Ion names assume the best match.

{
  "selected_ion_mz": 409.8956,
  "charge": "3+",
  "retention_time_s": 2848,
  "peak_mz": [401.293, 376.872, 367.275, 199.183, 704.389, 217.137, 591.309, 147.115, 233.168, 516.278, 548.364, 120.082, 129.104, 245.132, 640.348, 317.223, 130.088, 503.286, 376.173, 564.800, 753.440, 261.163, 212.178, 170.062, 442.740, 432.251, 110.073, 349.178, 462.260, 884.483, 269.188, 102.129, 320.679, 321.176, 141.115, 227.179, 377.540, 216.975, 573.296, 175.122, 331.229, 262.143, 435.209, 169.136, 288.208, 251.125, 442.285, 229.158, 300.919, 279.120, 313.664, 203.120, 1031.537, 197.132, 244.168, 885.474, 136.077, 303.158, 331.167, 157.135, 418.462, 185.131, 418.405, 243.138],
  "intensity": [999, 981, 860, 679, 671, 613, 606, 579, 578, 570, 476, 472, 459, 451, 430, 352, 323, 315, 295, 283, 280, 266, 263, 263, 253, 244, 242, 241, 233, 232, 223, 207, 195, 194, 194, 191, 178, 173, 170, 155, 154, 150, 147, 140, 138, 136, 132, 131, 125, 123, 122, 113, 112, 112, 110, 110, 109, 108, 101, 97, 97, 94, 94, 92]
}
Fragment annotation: 147.115 -> y1, 317.223 -> y3, 432.251 -> y4, 503.286 -> y5, 640.348 -> y6, 320.679 -> y6++, 753.440 -> y7, 884.483 -> y8, 442.740 -> y8++, 1031.537 -> y9, 516.278 -> y9++, 564.800 -> y10++, 376.872 -> y10+++, 197.132 -> b2, 129.104 -> y1-H2O, 130.088 -> y1-NH3, 169.136 -> a2, 376.173 -> internal PFM, 110.073 -> Imm-H, 120.082 -> Imm-F
Putative peptide: VPFMIHAN(deam)GLK
Probability: 99%
Theoretical neutral mass: 1226.6482 Da; Error: +13.7 ppm; Explained intensity: 38%; Bond coverage: 9 of 10; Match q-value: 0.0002; Order not shown by the fragments: G9-L10

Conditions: Conditions of this sample: material: bacterial cells; medium: meat simulation medium; time: exponential growth phase. Digestion enzyme: trypsin. Mass spectrometer: Q Exactive HF-X. Fragmentation method: HCD.